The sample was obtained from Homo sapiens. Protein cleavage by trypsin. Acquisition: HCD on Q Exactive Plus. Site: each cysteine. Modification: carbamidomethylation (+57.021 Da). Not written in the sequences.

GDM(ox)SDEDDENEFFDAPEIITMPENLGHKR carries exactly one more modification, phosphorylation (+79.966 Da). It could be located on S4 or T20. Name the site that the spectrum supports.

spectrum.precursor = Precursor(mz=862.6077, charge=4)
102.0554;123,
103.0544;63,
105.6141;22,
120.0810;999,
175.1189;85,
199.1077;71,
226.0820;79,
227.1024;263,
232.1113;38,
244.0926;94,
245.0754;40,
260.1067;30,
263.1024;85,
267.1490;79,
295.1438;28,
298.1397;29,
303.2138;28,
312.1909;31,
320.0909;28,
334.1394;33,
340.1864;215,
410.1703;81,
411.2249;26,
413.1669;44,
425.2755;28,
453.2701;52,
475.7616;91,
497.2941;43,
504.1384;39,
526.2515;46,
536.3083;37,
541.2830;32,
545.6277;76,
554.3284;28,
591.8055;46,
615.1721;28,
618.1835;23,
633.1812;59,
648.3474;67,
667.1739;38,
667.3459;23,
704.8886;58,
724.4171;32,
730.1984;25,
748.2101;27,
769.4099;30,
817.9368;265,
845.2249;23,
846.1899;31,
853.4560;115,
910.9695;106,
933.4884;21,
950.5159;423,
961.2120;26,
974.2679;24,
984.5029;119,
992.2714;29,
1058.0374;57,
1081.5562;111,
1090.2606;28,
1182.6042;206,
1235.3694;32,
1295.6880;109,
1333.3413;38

GDM(ox)S(ph)DEDDENEFFDAPEIITMPENLGHKR, modified at S4. Ion evidence (y14²⁺ at 817.9368, y17²⁺ at 984.5029 and y10 at 1182.6042) fits S4, not T20.

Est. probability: 99%
Peak assignments: y1 at 175.1189, y2 at 303.2138, y4 at 497.2941, y6 at 724.4171, y7 at 853.4560, y8 at 950.5159, y8²⁺ at 475.7616, y9 at 1081.5562, y9²⁺ at 541.2830, y10 at 1182.6042, y10²⁺ at 591.8055, y11 at 1295.6880, y11²⁺ at 648.3474, y12²⁺ at 704.8886, y13²⁺ at 769.4099, y14²⁺ at 817.9368, y14³⁺ at 545.6277, y16²⁺ at 910.9695, y17²⁺ at 984.5029, y18²⁺ at 1058.0374, b3 at 320.0909, b7 at 846.1899, b8 at 961.2120, b9 at 1090.2606, b11 at 1333.3413, y8-NH3 at 933.4884, b5-H3PO4 at 504.1384, b6-H3PO4 at 633.1812, b7-H3PO4 at 748.2101, b9-H3PO4 at 992.2714, b11-H3PO4 at 1235.3694, int(PE-CO) at 199.1077, int(EN-H2O) at 226.0820, int(PE) at 227.1024, int(EN) at 244.0926, int(DE) at 245.0754, int(FD) at 263.1024, int(FF-CO) at 267.1490, int(FF) at 295.1438, int(APE) at 298.1397, int(FDA) at 334.1394, int(PEI) at 340.1864, int(FFD) at 410.1703, int(APEI) at 411.2249, int(DAPE) at 413.1669, int(PEII) at 453.2701, imm(E) at 102.0554, imm(F) at 120.0810